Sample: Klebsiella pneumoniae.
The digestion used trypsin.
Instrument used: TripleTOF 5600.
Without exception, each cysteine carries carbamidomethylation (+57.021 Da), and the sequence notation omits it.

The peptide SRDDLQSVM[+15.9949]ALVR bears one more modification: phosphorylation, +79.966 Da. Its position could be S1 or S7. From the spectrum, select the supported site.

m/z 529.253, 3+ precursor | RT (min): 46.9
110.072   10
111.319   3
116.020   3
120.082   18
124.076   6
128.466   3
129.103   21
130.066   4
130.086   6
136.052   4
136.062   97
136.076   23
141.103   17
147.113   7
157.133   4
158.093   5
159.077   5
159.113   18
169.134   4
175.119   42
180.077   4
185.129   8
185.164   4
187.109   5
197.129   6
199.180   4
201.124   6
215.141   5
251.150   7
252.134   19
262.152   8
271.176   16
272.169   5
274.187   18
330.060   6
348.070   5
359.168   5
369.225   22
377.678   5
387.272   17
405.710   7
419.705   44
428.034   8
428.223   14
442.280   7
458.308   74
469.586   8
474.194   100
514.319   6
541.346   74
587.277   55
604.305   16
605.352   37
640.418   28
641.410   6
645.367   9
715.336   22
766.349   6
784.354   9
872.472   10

It is S7, and not S1, that fits b4 at 474.194, b5 at 587.277 and b6 at 715.336. The modification is on S7: SRDDLQS[+79.9663]VM[+15.9949]ALVR.

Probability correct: 99%
Labelled peaks:
m/z 474.194: b4
m/z 458.308: y4
m/z 541.346: y5-CH4SO
m/z 587.277: b5
m/z 175.119: y1
m/z 605.352: y5
m/z 640.418: y6-CH4SO
m/z 715.336: b6
m/z 274.187: y2
m/z 387.272: y3
m/z 784.354: b7-H3PO4
m/z 359.168: b3
m/z 158.093: y1-NH3